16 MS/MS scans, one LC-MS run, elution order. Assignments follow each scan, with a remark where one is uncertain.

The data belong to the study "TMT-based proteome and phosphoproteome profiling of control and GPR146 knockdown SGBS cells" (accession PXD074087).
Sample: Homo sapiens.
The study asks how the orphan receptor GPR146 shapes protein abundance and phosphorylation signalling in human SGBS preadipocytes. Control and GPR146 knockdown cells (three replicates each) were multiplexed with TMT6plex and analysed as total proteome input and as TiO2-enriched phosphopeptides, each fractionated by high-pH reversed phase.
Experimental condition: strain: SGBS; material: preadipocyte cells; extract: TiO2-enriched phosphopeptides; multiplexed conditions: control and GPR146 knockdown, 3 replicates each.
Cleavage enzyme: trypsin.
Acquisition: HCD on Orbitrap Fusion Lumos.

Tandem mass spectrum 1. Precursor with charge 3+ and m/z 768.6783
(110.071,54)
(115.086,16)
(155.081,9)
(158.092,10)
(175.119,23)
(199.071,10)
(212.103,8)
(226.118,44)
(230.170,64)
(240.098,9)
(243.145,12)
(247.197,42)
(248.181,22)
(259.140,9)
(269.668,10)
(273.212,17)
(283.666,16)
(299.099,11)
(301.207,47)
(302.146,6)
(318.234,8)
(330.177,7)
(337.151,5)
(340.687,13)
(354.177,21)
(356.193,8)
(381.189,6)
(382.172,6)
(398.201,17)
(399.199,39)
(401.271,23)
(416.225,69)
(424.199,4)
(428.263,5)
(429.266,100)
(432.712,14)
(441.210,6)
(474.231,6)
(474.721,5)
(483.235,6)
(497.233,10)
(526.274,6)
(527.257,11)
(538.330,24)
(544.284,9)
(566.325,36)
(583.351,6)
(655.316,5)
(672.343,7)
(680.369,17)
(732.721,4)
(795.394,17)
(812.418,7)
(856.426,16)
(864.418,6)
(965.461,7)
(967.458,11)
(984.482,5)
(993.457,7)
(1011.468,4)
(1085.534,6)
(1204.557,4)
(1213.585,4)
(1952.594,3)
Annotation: 175.12 = y1, 416.23 = y4, 544.28 = y5, 672.34 = y6, 856.43 = y8, 984.48 = y9, 1085.53 = y10, 1213.59 = y11, 301.21 = b1, 429.27 = b2, 566.33 = b3, 283.67 = b3(2+), 680.37 = b4, 340.69 = b4(2+), 795.39 = b5, 398.20 = b5(2+), 158.09 = y1-NH3, 302.15 = y3-NH3, 399.20 = y4-NH3, 526.27 = y5-H2O, 527.26 = y5-NH3, 655.32 = y6-NH3, 967.46 = y9-NH3, 864.42 = b6-H3PO4, 432.71 = b6-H3PO4(2+), 993.46 = b7-H3PO4, 497.23 = b7-H3PO4(2+), 273.21 = a1, 401.27 = a2, 538.33 = a3, 155.08 = int(PG), 226.12 = int(PQ), 354.18 = int(PQQ), 441.21 = int(QSPQ), 110.07 = imm. H, 230.17 = cleaved tag
Best candidate: [TMT6plex]-AQHNDS[Phospho]EQTQSPQQPGSR 99%
Mods: a TMT 6/10/11-plex tag on the N-terminus and phosphorylation on S6; Intensity explained: 76%; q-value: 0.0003; Residues whose order the peaks leave open: S6-E7, S11-P12, P15-S17

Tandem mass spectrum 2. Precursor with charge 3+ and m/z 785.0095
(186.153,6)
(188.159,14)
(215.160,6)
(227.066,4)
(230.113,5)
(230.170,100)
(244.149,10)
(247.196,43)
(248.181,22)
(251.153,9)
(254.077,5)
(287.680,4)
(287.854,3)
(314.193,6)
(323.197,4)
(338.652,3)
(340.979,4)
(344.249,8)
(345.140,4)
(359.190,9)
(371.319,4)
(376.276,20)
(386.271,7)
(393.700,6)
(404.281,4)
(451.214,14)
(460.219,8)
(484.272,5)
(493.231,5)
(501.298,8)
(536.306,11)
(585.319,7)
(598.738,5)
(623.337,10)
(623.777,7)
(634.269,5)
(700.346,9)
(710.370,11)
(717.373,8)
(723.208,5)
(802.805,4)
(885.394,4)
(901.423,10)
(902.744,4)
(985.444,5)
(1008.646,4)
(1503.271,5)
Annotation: 376.28 = y1, 536.31 = y2, 623.34 = y3, 710.37 = y4, 386.27 = b1, 501.30 = b2, 251.15 = b2(2+), 717.37 = b4, 359.19 = b4(2+), 484.27 = b2-NH3, 585.32 = b3-NH3, 700.35 = b4-NH3, 393.70 = b5-H3PO4(2+), 901.42 = b6-H3PO4, 451.21 = b6-H3PO4(2+), 345.14 = int(DTQ), 230.17 = cleaved tag
Best candidate: [TMT6plex]-RDTDS[Phospho]DTQDANDSSC[Carbamidomethyl]K[TMT6plex] 98%
Mods: a TMT 6/10/11-plex tag on the N-terminus, phosphorylation on S5, carbamidomethylation on C15 and a TMT 6/10/11-plex tag on K16; Intensity explained: 53%; Residues whose order the peaks leave open: T3-D4, S5-D12

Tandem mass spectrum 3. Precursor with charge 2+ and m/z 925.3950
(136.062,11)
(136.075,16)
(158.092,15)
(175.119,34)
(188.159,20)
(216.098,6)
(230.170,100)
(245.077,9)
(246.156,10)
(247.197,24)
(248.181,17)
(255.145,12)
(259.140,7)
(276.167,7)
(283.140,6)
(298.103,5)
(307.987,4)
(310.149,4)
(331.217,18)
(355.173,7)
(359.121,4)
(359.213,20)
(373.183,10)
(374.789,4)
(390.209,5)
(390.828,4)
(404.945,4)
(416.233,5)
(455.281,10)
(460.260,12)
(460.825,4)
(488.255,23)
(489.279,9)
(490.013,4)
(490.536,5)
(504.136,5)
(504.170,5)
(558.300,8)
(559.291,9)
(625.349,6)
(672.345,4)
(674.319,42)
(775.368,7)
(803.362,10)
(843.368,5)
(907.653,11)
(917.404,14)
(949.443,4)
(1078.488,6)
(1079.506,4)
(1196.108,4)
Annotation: 175.12 = y1, 276.17 = y2, 390.21 = y3, 489.28 = y4, 359.21 = b1, 488.26 = b2, 559.29 = b3, 674.32 = b4, 803.36 = b5, 917.40 = b6, 158.09 = y1-NH3, 259.14 = y2-NH3, 373.18 = y3-NH3, 558.30 = y5-H3PO4, 672.35 = y6-H3PO4, 949.44 = y8-H3PO4, 1078.49 = y9-H3PO4, 331.22 = a1, 460.26 = a2, 775.37 = a5, 216.10 = int(NT), 245.08 = int(DE), 359.12 = int(DEN), 136.08 = imm. Y, 230.17 = cleaved tag
Best candidate: [TMT6plex]-EEADENYNS[Phospho]VNTR 99%
Mods: a TMT 6/10/11-plex tag on the N-terminus and phosphorylation on S9; Intensity explained: 66%; Residues whose order the peaks leave open: Y7-S9

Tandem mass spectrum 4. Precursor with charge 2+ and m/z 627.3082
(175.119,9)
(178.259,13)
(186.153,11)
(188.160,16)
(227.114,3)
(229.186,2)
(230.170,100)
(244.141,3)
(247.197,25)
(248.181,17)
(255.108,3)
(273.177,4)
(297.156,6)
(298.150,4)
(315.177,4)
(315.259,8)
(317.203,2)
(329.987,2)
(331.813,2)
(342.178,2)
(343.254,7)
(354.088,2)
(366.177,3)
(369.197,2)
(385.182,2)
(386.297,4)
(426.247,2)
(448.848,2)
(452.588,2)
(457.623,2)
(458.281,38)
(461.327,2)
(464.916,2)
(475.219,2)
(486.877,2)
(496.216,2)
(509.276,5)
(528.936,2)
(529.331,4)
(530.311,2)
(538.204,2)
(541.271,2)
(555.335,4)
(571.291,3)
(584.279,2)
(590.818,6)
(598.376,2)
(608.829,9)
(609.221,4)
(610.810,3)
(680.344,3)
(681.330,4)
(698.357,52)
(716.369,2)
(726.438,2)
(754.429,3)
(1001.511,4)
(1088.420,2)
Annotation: 175.12 = y1, 343.25 = b1, 458.28 = b2, 555.34 = b3, 754.43 = b5, 244.14 = y2-H3PO4, 315.18 = y3-H3PO4, 698.36 = y7-H3PO4, 315.26 = a1, 726.44 = a5, 297.16 = int(PAQ), 230.17 = cleaved tag
Best candidate: [TMT6plex]-LDPAQSAS[Phospho]R 90%; else [TMT6plex]-LDPAQS[Phospho]ASR 10%
The site of the modification is ambiguous.
Mods: a TMT 6/10/11-plex tag on the N-terminus and phosphorylation on S8; Intensity explained: 55%; Residues whose order the peaks leave open: A4-Q5, S6-S8

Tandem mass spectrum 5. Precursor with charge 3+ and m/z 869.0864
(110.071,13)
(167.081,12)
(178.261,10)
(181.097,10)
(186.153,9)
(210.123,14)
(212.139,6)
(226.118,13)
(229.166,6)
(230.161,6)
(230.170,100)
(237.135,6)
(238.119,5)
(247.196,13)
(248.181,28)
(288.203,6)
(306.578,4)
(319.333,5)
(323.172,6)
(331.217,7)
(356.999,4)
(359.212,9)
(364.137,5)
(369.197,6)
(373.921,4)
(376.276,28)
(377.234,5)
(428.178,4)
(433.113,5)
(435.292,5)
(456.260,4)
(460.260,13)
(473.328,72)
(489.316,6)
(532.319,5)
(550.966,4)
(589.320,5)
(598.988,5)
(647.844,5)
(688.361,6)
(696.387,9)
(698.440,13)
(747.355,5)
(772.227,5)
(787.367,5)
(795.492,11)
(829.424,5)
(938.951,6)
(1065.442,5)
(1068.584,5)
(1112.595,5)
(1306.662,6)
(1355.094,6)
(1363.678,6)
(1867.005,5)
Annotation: 376.28 = y1, 473.33 = y2, 698.44 = y4, 795.49 = y5, 359.21 = b1, 460.26 = b2, 696.39 = b4-NH3, 1306.66 = b11-H3PO4, 331.22 = a1, 226.12 = int(PAG), 323.17 = int(PPQ), 230.17 = cleaved tag
Best candidate: [TMT6plex]-ETPRPEGGS[Phospho]PSPAGT[Phospho]PPQPK[TMT6plex] 40%; else [TMT6plex]-ETPRPEGGSPS[Phospho]PAGT[Phospho]PPQPK[TMT6plex] 35%; else [TMT6plex]-ETPRPEGGS[Phospho]PS[Phospho]PAGTPPQPK[TMT6plex] 10%
The site of the modification is ambiguous.

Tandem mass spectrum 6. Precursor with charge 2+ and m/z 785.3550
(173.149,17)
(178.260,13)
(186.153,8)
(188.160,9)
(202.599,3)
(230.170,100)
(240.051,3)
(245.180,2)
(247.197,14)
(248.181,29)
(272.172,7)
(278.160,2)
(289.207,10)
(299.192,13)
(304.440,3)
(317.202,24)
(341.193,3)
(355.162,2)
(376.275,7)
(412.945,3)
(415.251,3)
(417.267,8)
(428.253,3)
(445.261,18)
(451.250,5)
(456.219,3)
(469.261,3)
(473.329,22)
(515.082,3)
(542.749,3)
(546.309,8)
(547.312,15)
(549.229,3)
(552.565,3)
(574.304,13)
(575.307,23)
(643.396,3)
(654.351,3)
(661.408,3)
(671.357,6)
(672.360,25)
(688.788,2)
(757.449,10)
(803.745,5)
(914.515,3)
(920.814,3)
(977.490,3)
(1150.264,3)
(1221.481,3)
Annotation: 376.28 = y1, 473.33 = y2, 654.35 = y3, 317.20 = b1, 643.40 = y4-H3PO4, 289.21 = a1, 230.17 = cleaved tag
Best candidate: [TMT6plex]-SM[Oxidation]S[Phospho]PTST[Phospho]PK[TMT6plex] 40%; else [TMT6plex]-SM[Oxidation]S[Phospho]PT[Phospho]STPK[TMT6plex] 15%; else [TMT6plex]-S[Phospho]M[Oxidation]S[Phospho]PTSTPK[TMT6plex] 15%; else [TMT6plex]-S[Phospho]M[Oxidation]SPTST[Phospho]PK[TMT6plex] 5%
The site of the modification is ambiguous.

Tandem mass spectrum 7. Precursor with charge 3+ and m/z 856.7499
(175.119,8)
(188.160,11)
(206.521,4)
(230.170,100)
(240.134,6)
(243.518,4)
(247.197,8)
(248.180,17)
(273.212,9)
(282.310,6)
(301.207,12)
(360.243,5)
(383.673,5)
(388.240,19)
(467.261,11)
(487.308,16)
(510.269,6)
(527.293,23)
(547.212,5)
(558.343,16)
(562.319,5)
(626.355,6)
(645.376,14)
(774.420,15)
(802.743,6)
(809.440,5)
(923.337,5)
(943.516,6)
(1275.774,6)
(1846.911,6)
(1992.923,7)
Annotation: 175.12 = y1, 527.29 = y5, 301.21 = b1, 388.24 = b2, 487.31 = b3, 558.34 = b4, 645.38 = b5, 774.42 = b6, 510.27 = y5-NH3, 273.21 = a1, 360.24 = a2, 230.17 = cleaved tag
Best candidate: [TMT6plex]-ASVASEVS[Phospho]TTSS[Phospho]TSK[TMT6plex]PPTGR 5%; else [TMT6plex]-ASVASEVS[Phospho]TTS[Phospho]STSK[TMT6plex]PPTGR 5%; else [TMT6plex]-ASVASEVS[Phospho]TTSSTS[Phospho]K[TMT6plex]PPTGR 5%; else [TMT6plex]-ASVASEVSTTS[Phospho]S[Phospho]TSK[TMT6plex]PPTGR 5%
The site of the modification is ambiguous.

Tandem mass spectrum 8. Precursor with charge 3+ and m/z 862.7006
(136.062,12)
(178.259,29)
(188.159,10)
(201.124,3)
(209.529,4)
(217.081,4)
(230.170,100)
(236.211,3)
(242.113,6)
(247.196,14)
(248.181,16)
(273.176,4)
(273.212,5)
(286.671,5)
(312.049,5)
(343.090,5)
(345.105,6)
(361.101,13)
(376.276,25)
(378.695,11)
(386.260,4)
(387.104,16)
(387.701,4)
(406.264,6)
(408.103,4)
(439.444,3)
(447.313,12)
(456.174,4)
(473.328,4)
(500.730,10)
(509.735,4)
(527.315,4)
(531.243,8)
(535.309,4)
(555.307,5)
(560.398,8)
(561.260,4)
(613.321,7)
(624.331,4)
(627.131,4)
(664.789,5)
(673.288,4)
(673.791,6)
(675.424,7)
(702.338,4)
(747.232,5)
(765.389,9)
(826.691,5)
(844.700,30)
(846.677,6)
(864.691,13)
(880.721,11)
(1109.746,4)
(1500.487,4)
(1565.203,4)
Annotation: 376.28 = y1, 447.31 = y2, 560.40 = y3, 675.42 = y4, 286.67 = b3(2+), 555.31 = b3-NH3, 378.70 = b5-H3PO4(2+), 500.73 = b7-H3PO4(2+), 673.29 = b10-H3PO4(2+), 230.17 = cleaved tag, 673.79 = b10-H3PO4(2+)+i
Best candidate: [TMT6plex]-GRES[Phospho]DEDTEDASET[Phospho]DLAK[TMT6plex] 20%; else [TMT6plex]-GRES[Phospho]DEDTEDAS[Phospho]ETDLAK[TMT6plex] 20%; else [TMT6plex]-GRESDEDT[Phospho]EDAS[Phospho]ETDLAK[TMT6plex] 20%; else [TMT6plex]-GRESDEDT[Phospho]EDASET[Phospho]DLAK[TMT6plex] 20%
The site of the modification is ambiguous.

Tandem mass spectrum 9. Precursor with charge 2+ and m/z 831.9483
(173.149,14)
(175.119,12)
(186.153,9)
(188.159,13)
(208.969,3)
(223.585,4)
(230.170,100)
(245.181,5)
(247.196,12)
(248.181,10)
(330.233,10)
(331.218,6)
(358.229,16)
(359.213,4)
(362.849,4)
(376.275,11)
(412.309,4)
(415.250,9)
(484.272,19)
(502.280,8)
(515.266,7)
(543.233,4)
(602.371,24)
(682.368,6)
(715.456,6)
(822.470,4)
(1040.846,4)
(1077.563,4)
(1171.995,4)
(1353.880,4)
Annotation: 376.28 = y1, 602.37 = y3, 715.46 = y4, 358.23 = b1, 415.25 = b2, 502.28 = b3, 484.27 = b3-H2O, 682.37 = b5-H3PO4, 330.23 = a1, 230.17 = cleaved tag
Best candidate: [TMT6plex]-QGSPT[Phospho]PALPEK[TMT6plex] 70%; else [TMT6plex]-QGS[Phospho]PTPALPEK[TMT6plex] 25%
The site of the modification is ambiguous.

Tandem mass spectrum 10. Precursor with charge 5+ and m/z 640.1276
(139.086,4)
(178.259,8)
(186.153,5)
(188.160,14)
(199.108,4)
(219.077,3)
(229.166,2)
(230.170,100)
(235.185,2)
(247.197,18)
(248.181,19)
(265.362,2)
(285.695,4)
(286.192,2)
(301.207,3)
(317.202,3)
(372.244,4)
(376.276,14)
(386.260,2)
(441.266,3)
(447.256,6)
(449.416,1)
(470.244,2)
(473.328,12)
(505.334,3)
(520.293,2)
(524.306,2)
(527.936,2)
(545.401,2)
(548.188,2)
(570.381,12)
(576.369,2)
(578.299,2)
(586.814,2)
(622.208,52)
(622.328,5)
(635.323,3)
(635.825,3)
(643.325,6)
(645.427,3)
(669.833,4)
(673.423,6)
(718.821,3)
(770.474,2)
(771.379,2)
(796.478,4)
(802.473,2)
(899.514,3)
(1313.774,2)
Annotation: 376.28 = y1, 473.33 = y2, 570.38 = y3, 285.70 = y3(2+), 796.48 = y5, 301.21 = b1, 372.24 = b2, 441.27 = b3-H3PO4, 643.33 = b5-H3PO4, 771.38 = b6-H3PO4, 578.30 = b9-H3PO4(2+), 635.32 = b10-H3PO4(2+), 718.82 = b11-H3PO4(2+), 230.17 = cleaved tag, 635.83 = b10-H3PO4(2+)+i
Best candidate: [TMT6plex]-AAS[Phospho]SDQLRDNS[Phospho]PPPAFK[TMT6plex]PEPPK[TMT6plex] 75%; else [TMT6plex]-AASS[Phospho]DQLRDNS[Phospho]PPPAFK[TMT6plex]PEPPK[TMT6plex] 25%
The site of the modification is ambiguous.

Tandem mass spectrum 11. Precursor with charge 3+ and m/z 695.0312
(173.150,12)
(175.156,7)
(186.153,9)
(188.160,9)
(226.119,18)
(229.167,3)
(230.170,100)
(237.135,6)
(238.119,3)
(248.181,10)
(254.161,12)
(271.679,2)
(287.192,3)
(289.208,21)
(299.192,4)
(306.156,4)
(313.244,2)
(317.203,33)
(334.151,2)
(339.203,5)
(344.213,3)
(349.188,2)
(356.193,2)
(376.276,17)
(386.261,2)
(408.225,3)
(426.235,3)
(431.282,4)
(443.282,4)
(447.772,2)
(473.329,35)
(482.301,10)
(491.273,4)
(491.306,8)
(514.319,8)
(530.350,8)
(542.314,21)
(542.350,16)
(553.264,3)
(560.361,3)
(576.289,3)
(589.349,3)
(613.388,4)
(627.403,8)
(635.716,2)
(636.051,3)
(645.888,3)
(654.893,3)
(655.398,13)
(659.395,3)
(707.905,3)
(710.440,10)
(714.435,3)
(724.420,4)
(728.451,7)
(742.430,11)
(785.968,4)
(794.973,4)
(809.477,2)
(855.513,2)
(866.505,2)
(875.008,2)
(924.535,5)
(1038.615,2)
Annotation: 376.28 = y1, 473.33 = y2, 317.20 = b1, 542.31 = b3, 655.40 = b4, 742.43 = b5, 855.51 = b6, 542.35 = y3-H3PO4, 271.68 = y3-H3PO4(2+), 613.39 = y4-H3PO4, 710.44 = y5-H3PO4, 482.30 = y7-H3PO4(2+), 724.42 = b5-H2O, 924.54 = b7-H3PO4, 589.35 = b9-H3PO4(2+), 289.21 = a1, 386.26 = a2, 514.32 = a3, 627.40 = a4, 714.44 = a5, 226.12 = int(PQ), 254.16 = int(PR), 339.20 = int(PQL), 426.24 = int(PQLS), 230.17 = cleaved tag
Best candidate: [TMT6plex]-SPQLSLS[Phospho]PRPAS[Phospho]PK[TMT6plex] 99%
Mods: a TMT 6/10/11-plex tag on the N-terminus, phosphorylation on S7, phosphorylation on S12 and a TMT 6/10/11-plex tag on K14; Intensity explained: 69%; Residues whose order the peaks leave open: P2-Q3, S7-S12

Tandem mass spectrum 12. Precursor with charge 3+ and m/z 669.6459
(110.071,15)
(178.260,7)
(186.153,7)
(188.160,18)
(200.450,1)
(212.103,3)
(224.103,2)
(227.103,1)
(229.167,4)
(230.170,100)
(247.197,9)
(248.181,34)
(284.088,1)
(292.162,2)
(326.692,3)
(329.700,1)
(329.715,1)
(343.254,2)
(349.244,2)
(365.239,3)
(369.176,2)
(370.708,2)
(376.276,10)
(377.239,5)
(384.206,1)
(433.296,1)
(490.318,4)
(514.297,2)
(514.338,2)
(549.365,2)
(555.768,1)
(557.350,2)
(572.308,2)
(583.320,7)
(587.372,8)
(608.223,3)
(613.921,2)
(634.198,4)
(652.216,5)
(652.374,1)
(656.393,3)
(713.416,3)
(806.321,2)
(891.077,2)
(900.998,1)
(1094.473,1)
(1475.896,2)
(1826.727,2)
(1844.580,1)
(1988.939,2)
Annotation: 376.28 = y1, 490.32 = y2, 587.37 = y3, 377.24 = b1, 514.30 = b2, 656.39 = y4-H3PO4, 369.18 = y4-NH3(2+), 583.32 = b3-H3PO4, 292.16 = b3-H3PO4(2+), 384.21 = b5-H3PO4(2+), 349.24 = a1, 110.07 = imm. H, 230.17 = cleaved tag
Best candidate: [TMT6plex]-FHS[Phospho]PSTTWS[Phospho]PNK[TMT6plex] 85%; else [TMT6plex]-FHS[Phospho]PSTT[Phospho]WSPNK[TMT6plex] 5%
The site of the modification is ambiguous.
Mods: a TMT 6/10/11-plex tag on the N-terminus, phosphorylation on S3, phosphorylation on S9 and a TMT 6/10/11-plex tag on K12; Intensity explained: 54%; Residues whose order the peaks leave open: S3-S9

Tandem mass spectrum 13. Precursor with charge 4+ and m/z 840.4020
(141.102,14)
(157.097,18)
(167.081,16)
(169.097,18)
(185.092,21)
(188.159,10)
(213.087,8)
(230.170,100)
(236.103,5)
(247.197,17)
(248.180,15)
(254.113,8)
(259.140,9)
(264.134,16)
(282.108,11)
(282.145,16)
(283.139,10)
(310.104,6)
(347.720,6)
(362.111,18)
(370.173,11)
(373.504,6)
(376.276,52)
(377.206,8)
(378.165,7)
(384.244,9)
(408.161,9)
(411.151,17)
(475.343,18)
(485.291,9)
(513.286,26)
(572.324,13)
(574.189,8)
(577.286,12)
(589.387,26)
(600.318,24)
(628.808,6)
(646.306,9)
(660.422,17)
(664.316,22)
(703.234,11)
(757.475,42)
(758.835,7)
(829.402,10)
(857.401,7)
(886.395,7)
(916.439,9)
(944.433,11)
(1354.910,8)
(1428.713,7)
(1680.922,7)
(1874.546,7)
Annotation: 376.28 = y1, 475.34 = y2, 589.39 = y3, 660.42 = y4, 757.48 = y5, 377.21 = b1, 577.29 = b3, 664.32 = b4, 384.24 = b2-CH4SO, 513.29 = b3-CH4SO, 600.32 = b4-CH4SO, 646.31 = b4-H2O, 857.40 = b6-CH4SO, 264.13 = int(PPS-H2O), 282.15 = int(PPS), 283.14 = int(PAN), 370.17 = int(PSGQ), 230.17 = cleaved tag
Best candidate: [TMT6plex]-M[Oxidation]AESPC[Carbamidomethyl]S[Phospho]PSGQQPPSPPSPDELPANVK[TMT6plex] 50%; else [TMT6plex]-M[Oxidation]AESPC[Carbamidomethyl]SPSGQQPPS[Phospho]PPSPDELPANVK[TMT6plex] 15%; else [TMT6plex]-M[Oxidation]AESPC[Carbamidomethyl]SPSGQQPPSPPS[Phospho]PDELPANVK[TMT6plex] 15%; else [TMT6plex]-M[Oxidation]AESPC[Carbamidomethyl]SPS[Phospho]GQQPPSPPSPDELPANVK[TMT6plex] 5%
The site of the modification is ambiguous.

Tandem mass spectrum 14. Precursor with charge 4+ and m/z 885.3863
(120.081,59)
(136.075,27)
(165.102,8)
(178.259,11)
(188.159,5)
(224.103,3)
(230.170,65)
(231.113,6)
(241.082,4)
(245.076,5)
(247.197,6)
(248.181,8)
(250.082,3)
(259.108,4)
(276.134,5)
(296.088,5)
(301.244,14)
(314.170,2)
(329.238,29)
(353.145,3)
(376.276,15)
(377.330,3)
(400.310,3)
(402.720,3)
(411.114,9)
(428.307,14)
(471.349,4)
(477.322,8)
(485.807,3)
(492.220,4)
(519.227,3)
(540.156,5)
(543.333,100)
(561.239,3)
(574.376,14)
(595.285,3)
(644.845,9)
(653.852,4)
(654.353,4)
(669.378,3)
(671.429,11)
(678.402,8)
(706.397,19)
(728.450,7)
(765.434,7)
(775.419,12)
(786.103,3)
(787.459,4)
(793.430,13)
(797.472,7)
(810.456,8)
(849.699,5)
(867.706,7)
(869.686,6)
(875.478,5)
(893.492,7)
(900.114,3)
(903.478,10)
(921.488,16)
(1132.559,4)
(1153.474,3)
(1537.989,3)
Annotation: 376.28 = y1, 477.32 = y2, 574.38 = y3, 671.43 = y4, 728.45 = y5, 329.24 = b1, 428.31 = b2, 543.33 = b3, 706.40 = b4, 793.43 = b5, 921.49 = b6, 797.47 = y6-H3PO4, 644.85 = y10-H3PO4(2+), 775.42 = b5-H2O, 903.48 = b6-H2O, 301.24 = a1, 400.31 = a2, 678.40 = a4, 765.43 = a5, 893.49 = a6, 245.08 = int(DE), 276.13 = int(QF), 492.22 = int(DYGR), 120.08 = imm. F, 136.08 = imm. Y, 230.17 = cleaved tag
Best candidate: [TMT6plex]-VVDYSQFQES[Phospho]DDADEDYGRDS[Phospho]GPPTK[TMT6plex] 85%
Mods: a TMT 6/10/11-plex tag on the N-terminus, phosphorylation on S10, phosphorylation on S21 and a TMT 6/10/11-plex tag on K26; Intensity explained: 75%; Residues whose order the peaks leave open: F7-S21

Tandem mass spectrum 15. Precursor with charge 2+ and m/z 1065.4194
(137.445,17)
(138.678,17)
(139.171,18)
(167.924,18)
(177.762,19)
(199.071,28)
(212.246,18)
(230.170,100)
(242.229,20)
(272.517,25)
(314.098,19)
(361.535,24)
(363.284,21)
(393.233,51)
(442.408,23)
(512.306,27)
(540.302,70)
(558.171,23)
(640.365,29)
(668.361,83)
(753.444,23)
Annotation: 393.23 = b1, 540.30 = b2, 668.36 = b3, 512.31 = a2, 640.37 = a3, 230.17 = cleaved tag
Best candidate: [TMT6plex]-YFQISQDEDES[Phospho]ESED 20%; else [TMT6plex]-YFQISQDEDESES[Phospho]ED 20%; else [TMT6plex]-YFQIS[Phospho]QDEDESESED 20%
The site of the modification is ambiguous.

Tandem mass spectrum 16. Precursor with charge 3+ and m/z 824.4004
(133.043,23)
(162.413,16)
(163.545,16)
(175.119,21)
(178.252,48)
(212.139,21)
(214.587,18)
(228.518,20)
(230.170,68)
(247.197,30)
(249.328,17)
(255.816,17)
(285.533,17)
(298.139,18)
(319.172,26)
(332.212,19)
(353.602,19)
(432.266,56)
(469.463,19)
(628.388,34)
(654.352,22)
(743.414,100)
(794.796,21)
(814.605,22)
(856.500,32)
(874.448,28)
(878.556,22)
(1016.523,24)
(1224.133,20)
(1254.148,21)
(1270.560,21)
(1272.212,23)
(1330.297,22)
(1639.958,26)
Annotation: 175.12 = y1, 319.17 = y3, 432.27 = b2, 628.39 = b4, 743.41 = b5, 856.50 = b6, 1016.52 = b7, 133.04 = imm. C(cam), 230.17 = cleaved tag
Best candidate: [TMT6plex]-TTPVDLC[Carbamidomethyl]LLEES[Phospho]VGSLEGSR 45%; else [TMT6plex]-TTPVDLC[Carbamidomethyl]LLEESVGS[Phospho]LEGSR 45%
The site of the modification is ambiguous.